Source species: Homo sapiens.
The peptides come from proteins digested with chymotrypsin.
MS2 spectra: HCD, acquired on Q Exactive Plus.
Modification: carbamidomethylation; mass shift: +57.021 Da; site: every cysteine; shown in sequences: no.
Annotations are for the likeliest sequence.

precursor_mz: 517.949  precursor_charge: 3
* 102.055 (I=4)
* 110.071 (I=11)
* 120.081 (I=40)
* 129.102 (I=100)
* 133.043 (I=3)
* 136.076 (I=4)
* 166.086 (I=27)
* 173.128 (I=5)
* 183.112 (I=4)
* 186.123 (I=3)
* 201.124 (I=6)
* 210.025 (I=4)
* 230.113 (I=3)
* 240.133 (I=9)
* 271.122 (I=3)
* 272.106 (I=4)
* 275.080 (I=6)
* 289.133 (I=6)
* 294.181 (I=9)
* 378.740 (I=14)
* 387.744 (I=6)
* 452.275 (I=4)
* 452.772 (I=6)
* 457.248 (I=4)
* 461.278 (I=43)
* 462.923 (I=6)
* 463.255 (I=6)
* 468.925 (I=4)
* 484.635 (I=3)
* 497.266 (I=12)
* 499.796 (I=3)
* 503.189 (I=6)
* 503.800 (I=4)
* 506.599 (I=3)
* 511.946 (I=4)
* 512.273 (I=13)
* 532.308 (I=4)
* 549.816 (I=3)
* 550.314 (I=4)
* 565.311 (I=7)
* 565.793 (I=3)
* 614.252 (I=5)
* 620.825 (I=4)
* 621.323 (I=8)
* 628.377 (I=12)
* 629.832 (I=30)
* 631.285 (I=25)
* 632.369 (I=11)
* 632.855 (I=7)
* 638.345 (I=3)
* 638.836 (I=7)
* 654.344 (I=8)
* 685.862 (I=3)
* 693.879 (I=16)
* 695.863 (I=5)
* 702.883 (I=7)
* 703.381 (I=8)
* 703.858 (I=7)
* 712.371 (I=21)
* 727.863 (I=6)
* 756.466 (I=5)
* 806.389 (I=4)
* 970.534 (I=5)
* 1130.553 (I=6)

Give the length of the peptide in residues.
It contains 13 residues.

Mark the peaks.
y1+ 166.086, y2+ 294.181, y7++ 461.278, y12++ 712.371, b2+ 289.133, b6+ 631.285, b10++ 565.311, b11++ 629.832, b12++ 693.879, y7-H2O++ 452.275, y12-NH3++ 703.858, b2-H2O+ 271.122, b2-NH3+ 272.106, b11-H2O++ 620.825, b11-NH3++ 621.323, precursor-H2O+++ 511.946, precursor-NH3+++ 512.273, int. CGG 275.080, Imm-E 102.055, Imm-F 120.081, Imm-C(cam) 133.043

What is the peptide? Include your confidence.
1. KCGGIDKRTIEKF: confident

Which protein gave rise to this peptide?
Elongation factor 1-alpha 1 (EEF1A1, P68104), residues 30 to 42 (not unique: other genes encoding it, 2).